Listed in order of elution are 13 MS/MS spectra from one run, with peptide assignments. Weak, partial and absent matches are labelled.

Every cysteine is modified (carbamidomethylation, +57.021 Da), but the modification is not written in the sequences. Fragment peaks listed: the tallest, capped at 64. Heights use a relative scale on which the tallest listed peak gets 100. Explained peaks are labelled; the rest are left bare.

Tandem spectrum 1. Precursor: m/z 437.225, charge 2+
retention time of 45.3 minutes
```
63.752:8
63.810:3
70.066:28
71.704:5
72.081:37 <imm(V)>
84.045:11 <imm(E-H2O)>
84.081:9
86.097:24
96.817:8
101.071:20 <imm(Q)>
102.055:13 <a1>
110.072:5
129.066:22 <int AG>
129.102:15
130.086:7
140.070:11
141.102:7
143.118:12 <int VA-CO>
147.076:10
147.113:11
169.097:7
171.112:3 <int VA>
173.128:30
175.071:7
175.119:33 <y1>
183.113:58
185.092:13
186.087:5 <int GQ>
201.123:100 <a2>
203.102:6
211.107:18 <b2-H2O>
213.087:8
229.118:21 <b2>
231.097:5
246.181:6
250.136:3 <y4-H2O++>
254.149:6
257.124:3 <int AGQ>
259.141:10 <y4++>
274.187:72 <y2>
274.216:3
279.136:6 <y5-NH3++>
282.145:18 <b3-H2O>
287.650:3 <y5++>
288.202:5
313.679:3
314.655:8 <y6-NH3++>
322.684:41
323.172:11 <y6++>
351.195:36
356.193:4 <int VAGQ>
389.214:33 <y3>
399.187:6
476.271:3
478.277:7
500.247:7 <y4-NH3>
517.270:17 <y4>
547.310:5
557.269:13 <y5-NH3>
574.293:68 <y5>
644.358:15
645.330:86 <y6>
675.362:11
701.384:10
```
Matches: {"EVAGQDVR": "95%"}
Residues whose order the peaks leave open: E1-V2

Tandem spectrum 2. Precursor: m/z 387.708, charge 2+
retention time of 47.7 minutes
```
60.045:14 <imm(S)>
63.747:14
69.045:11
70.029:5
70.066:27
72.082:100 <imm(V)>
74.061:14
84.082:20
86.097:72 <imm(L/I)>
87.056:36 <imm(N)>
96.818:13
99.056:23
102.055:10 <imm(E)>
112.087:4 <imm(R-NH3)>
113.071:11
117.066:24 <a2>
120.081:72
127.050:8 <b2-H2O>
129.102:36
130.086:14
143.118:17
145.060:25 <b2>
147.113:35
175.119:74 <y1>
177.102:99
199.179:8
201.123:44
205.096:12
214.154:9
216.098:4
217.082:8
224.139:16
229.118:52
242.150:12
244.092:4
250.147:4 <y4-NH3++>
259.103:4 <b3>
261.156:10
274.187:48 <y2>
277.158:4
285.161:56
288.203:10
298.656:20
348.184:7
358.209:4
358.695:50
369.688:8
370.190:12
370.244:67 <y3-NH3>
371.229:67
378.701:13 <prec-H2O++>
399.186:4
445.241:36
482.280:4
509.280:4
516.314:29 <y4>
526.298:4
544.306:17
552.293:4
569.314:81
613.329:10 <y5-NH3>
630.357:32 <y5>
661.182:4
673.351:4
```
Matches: {"GSNELVR": "30%", "something unlisted": "70%"}

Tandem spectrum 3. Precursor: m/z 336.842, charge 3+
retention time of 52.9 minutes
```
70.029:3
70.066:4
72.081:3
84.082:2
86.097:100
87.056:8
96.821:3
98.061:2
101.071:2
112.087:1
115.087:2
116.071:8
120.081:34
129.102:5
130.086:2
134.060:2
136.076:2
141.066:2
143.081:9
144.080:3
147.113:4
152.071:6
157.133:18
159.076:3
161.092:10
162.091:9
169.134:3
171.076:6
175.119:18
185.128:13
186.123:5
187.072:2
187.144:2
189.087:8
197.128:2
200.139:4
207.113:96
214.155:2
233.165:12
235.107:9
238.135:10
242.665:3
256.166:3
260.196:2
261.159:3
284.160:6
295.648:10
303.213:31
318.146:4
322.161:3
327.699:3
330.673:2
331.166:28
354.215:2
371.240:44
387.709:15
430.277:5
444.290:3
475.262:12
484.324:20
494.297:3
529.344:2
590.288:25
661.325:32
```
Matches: none found

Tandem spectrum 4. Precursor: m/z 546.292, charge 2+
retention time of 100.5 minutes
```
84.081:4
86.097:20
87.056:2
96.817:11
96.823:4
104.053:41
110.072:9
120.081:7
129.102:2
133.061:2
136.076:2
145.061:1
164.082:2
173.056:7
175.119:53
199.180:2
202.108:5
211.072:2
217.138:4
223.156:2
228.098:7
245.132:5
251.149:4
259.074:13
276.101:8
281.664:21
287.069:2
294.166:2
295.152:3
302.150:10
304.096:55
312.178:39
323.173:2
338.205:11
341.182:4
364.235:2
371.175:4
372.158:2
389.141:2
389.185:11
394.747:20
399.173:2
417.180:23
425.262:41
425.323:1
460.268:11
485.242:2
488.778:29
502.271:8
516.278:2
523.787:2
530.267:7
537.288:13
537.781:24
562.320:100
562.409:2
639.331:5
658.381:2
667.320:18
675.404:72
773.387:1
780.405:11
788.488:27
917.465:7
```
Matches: no reliable match

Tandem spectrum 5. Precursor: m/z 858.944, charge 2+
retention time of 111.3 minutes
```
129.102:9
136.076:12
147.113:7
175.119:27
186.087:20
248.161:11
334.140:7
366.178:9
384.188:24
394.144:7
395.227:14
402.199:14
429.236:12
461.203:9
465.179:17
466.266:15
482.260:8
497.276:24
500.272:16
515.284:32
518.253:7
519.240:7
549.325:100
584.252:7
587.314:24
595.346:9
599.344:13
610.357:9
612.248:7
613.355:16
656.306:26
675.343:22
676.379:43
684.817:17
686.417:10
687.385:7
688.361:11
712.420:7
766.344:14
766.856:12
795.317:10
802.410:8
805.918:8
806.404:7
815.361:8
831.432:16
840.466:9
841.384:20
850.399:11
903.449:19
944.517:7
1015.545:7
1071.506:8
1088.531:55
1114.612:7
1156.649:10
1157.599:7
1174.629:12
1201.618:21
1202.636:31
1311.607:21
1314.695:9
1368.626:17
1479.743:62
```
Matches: unknown

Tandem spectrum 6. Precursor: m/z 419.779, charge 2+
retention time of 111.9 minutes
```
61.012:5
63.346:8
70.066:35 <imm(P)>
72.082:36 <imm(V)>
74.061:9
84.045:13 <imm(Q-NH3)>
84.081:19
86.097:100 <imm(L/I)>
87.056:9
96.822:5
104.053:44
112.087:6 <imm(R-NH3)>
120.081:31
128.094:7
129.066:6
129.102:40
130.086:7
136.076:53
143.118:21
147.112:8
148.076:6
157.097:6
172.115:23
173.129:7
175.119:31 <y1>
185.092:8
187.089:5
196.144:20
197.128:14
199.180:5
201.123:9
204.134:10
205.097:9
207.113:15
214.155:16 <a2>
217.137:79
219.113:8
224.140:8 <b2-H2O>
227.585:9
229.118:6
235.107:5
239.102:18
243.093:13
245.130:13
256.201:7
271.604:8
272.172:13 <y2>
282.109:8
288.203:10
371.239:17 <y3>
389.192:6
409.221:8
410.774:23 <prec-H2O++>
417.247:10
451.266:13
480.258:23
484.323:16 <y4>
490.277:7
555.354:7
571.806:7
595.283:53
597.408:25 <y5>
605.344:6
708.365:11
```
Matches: {"QILLVPR": "85%", "something unlisted": "15%"}
Residues whose order the peaks leave open: Q1-I2
Apparently also in the isolation window: MLDAFSR, 2+, precursor 420.21. Ions: 245.130 b2, 409.221 y3, 480.258 y4, 595.283 y5, 708.365 y6

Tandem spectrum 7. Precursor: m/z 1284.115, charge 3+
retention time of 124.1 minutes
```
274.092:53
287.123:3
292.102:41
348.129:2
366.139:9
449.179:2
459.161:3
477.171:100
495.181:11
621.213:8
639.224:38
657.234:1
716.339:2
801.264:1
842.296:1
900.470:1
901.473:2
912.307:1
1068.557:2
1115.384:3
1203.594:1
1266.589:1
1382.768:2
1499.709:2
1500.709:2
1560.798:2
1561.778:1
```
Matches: no reliable match

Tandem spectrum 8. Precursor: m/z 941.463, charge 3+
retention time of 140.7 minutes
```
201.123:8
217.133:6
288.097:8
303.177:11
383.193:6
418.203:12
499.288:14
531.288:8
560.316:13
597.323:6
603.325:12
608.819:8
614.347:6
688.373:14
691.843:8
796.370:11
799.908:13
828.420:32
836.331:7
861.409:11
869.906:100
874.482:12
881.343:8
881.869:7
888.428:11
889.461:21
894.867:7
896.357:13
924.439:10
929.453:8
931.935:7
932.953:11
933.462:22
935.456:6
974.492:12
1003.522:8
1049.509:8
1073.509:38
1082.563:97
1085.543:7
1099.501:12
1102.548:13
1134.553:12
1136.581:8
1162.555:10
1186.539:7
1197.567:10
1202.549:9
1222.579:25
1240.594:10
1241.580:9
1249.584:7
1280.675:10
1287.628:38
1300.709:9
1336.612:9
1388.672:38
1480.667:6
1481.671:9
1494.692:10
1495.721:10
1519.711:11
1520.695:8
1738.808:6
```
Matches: unassigned

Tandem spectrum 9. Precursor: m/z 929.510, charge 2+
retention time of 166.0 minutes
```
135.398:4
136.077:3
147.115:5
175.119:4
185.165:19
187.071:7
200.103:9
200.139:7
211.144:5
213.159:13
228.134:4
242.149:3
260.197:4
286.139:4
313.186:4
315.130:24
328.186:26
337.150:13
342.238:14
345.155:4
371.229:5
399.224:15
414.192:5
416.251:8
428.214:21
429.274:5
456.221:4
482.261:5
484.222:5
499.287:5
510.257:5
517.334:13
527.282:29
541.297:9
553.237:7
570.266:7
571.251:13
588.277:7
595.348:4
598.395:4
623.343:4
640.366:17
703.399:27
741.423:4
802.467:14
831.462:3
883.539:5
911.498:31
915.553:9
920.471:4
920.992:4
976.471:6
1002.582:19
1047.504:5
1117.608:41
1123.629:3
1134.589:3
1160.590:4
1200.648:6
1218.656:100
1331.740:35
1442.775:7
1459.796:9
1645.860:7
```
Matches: no reliable match

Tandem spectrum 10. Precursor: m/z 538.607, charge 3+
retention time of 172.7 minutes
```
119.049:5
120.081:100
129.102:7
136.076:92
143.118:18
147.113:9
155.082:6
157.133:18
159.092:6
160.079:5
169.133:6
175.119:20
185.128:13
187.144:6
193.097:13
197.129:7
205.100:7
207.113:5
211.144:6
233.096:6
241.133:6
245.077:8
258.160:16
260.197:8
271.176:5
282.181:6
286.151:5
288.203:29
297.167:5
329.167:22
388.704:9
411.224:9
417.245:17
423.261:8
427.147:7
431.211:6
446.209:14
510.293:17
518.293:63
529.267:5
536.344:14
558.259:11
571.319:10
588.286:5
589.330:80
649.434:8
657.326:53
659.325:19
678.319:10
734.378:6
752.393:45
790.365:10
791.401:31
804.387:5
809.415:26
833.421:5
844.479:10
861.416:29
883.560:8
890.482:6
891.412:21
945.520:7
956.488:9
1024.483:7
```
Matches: no reliable match

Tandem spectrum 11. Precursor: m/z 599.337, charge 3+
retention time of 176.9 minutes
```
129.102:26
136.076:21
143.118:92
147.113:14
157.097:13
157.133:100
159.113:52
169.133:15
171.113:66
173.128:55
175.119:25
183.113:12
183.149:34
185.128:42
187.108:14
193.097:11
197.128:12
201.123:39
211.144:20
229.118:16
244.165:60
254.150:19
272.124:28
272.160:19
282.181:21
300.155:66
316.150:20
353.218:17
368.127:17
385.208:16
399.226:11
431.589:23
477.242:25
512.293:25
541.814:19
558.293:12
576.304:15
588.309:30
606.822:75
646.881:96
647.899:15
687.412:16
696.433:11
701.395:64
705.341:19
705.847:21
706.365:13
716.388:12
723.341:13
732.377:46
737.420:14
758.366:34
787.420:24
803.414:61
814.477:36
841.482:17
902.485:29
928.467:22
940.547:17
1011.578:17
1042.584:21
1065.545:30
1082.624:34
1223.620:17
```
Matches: not identified

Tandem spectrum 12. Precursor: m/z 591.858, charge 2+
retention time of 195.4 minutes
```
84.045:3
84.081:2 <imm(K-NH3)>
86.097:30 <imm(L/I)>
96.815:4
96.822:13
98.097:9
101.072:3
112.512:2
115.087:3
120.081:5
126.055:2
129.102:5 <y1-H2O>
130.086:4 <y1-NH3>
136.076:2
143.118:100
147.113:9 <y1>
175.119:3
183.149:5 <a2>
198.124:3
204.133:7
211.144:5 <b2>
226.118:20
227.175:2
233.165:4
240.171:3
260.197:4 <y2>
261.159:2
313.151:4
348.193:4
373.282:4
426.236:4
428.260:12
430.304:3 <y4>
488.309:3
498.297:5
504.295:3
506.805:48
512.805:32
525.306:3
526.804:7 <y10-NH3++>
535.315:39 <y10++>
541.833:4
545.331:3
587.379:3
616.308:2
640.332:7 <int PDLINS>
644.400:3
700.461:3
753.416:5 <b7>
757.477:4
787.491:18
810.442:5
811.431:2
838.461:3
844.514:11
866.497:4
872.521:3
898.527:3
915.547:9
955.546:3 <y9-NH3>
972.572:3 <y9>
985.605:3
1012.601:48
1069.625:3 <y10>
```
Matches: {"LPDLINSAVLK": "65%", "something unlisted": "35%"}

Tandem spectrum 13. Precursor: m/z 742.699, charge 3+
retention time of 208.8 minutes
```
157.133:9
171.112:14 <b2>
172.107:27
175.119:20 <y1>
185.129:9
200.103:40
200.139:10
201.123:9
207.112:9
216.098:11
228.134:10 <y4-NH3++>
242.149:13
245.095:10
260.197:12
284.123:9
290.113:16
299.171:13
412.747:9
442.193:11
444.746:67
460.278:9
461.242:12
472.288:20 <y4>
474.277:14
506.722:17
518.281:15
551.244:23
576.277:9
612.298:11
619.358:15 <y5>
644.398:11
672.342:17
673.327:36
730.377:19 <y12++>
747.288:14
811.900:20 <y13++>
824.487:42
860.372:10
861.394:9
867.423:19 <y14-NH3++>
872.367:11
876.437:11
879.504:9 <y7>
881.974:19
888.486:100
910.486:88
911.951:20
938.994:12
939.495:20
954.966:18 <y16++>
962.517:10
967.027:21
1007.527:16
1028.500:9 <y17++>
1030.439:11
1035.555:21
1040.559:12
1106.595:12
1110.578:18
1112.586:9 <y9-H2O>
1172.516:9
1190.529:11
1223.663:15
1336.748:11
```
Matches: {"GLFSAQYAEENHFLFPSLR": "85%", "something unlisted": "15%"}
Residues whose order the peaks leave open: G1-L2, S4-Q6, A8-H12, F13-L14, P16-L18

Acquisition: Recorded for this sample: organism: Synechococcus; treatment: uninfected. The digest was prepared with trypsin. MS2 spectra: HCD, acquired on Q Exactive.